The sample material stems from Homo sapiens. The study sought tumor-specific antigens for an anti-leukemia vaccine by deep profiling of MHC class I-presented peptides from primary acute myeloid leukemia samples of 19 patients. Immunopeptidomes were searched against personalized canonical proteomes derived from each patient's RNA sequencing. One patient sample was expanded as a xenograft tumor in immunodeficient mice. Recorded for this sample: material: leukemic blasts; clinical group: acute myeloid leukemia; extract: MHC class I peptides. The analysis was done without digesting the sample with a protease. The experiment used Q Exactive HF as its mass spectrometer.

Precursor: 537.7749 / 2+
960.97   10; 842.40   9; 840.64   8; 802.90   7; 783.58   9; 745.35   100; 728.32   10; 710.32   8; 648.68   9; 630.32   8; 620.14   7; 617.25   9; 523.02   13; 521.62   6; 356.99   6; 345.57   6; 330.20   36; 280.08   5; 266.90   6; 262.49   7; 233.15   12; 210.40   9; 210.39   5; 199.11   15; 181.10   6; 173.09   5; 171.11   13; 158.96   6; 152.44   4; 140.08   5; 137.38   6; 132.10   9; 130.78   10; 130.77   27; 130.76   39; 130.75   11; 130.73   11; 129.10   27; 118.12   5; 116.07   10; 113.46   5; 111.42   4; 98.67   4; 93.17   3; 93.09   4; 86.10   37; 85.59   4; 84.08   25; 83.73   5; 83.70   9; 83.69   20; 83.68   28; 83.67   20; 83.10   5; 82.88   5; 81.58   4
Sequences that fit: {"KSREEDPTL": "very high"}
Mods: none; Chemical formula: C44H75N13O18; Monoisotopic mass: 1073.5353 Da; Bonds covered: 4 of 8; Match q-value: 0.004; Species: Homo sapiens; Observed mass: 1073.535 Da; Residues whose order the peaks leave open: K1-E5
Assigned peaks: 84.08 (K-17 immonium) | 86.10 (L/I immonium) | 132.10 (y1) | 199.11 (b2-17) | 233.15 (y2) | 330.20 (y3) | 630.32 (b5) | 728.32 (b6-17) | 745.35 (b6) | 842.40 (b7)